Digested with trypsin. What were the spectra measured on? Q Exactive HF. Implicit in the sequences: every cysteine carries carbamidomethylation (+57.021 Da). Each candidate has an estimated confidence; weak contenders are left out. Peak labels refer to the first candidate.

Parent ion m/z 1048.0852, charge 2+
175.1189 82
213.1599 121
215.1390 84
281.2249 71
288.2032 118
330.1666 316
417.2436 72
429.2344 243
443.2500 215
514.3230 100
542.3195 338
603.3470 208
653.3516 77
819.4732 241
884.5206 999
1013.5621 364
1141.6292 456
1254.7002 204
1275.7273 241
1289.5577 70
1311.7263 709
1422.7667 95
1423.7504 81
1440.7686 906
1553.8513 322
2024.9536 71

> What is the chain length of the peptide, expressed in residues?
19 residues long.

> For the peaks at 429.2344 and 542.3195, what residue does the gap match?
Between the peaks lies a gap of 113.0851, matching leucine or isoleucine (L/I), for which the residue mass is 113.0841.

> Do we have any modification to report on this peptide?
No, nothing to report.

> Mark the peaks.
884.5206 = y8, 1440.7686 = y13, 1311.7263 = y12, 1141.6292 = y10, 1013.5621 = y9, 542.3195 = b5, 1553.8513 = y14, 330.1666 = LTD internal, 429.2344 = b4, 443.2500 = LTDL internal, 603.3470 = y5, 1254.7002 = y11, 213.1599 = b2, 288.2032 = y2, 514.3230 = a5, 1422.7667 = y13-H2O, 215.1390 = LT internal, 175.1189 = y1, 1423.7504 = y13-NH3, 417.2436 = y3

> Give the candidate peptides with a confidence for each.
#1 VLTDLIEGLQEPALSVELR | 99%

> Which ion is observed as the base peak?
The ion y8 gives the peak at m/z 884.5206; it corresponds to the last 8 residues (PALSVELR), charge 1+.